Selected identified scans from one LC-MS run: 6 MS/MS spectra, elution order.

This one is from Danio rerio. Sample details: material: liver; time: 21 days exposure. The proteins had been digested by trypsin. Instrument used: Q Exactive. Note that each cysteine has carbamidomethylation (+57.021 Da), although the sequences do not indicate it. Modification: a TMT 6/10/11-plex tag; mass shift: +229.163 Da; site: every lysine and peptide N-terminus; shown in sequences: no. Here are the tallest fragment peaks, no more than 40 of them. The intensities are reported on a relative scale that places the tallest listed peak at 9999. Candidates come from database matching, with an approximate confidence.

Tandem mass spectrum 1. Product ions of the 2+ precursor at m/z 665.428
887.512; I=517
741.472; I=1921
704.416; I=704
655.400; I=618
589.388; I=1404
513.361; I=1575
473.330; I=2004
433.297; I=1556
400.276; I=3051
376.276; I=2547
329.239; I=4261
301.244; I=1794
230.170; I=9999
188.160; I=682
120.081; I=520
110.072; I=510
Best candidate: VALIDVNK [0.99]
Labelled peaks:
887.512; I=517 n/a
741.472; I=1921 b5
704.416; I=704 y4
655.400; I=618 n/a
589.388; I=1404 y3
513.361; I=1575 b3
473.330; I=2004 n/a
433.297; I=1556 n/a
400.276; I=3051 b2
376.276; I=2547 y1
329.239; I=4261 b1
301.244; I=1794 a1
230.170; I=9999 whole tag
188.160; I=682 n/a
120.081; I=520 n/a
110.072; I=510 n/a

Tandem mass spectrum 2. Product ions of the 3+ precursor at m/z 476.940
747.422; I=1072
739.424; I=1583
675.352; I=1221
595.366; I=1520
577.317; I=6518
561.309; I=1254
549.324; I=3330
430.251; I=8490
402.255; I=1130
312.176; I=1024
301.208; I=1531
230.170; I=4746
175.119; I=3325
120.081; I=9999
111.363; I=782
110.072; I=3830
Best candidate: AEFLGSGLIHR [0.99]
Labelled peaks:
747.422; I=1072 b5
739.424; I=1583 y7
675.352; I=1221 n/a
595.366; I=1520 y5
577.317; I=6518 b3
561.309; I=1254 n/a
549.324; I=3330 a3
430.251; I=8490 b2
402.255; I=1130 a2
312.176; I=1024 y2
301.208; I=1531 b1
230.170; I=4746 whole tag
175.119; I=3325 y1
120.081; I=9999 imm(F)
111.363; I=782 n/a
110.072; I=3830 imm(H)

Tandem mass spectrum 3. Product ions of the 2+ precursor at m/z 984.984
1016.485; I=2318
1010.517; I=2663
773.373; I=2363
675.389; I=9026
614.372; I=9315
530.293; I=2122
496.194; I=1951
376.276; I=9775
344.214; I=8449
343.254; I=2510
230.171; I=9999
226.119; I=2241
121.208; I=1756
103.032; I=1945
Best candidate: NWGEGWGFMPSDK [0.99]
Labelled peaks:
1016.485; I=2318 b7
1010.517; I=2663 y7
773.373; I=2363 b5
675.389; I=9026 y4
614.372; I=9315 n/a
530.293; I=2122 b2
496.194; I=1951 n/a
376.276; I=9775 y1
344.214; I=8449 b1
343.254; I=2510 n/a
230.171; I=9999 whole tag
226.119; I=2241 n/a
121.208; I=1756 n/a
103.032; I=1945 n/a

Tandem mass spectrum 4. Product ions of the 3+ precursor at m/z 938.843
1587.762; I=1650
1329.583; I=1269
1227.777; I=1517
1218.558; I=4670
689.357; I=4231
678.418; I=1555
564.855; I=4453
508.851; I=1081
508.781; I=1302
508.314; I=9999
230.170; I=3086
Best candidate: KLEADLVQIQGEVEDSVQEAR [0.90]
Labelled peaks:
1587.762; I=1650 y14
1329.583; I=1269 y12-NH3
1227.777; I=1517 b7
1218.558; I=4670 y11
689.357; I=4231 y6
678.418; I=1555 b8++
564.855; I=4453 b6++
508.851; I=1081 n/a
508.781; I=1302 n/a
508.314; I=9999 b5++
230.170; I=3086 whole tag

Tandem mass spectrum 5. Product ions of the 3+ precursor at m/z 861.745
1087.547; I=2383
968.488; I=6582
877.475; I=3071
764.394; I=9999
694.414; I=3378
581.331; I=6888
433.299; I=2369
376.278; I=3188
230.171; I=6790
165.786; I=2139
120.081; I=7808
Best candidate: GFFLGCGFNSAGMMLGGGCGK [0.90]
Labelled peaks:
1087.547; I=2383 n/a
968.488; I=6582 b7
877.475; I=3071 y7
764.394; I=9999 y6
694.414; I=3378 b4
581.331; I=6888 b3
433.299; I=2369 y2
376.278; I=3188 y1
230.171; I=6790 whole tag
165.786; I=2139 n/a
120.081; I=7808 imm(F)

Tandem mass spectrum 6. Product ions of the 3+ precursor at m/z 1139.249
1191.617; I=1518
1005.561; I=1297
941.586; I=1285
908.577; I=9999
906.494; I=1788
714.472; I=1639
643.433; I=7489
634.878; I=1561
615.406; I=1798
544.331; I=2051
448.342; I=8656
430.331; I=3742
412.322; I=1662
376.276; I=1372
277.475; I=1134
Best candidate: NTVFTNVGETSDGGVWWEGLEPPAPGIK [0.90]
Labelled peaks:
1191.617; I=1518 b9
1005.561; I=1297 b7
941.586; I=1285 n/a
908.577; I=9999 y7
906.494; I=1788 b6
714.472; I=1639 y5
643.433; I=7489 y4
634.878; I=1561 n/a
615.406; I=1798 n/a
544.331; I=2051 b3
448.342; I=8656 n/a
430.331; I=3742 n/a
412.322; I=1662 n/a
376.276; I=1372 y1
277.475; I=1134 n/a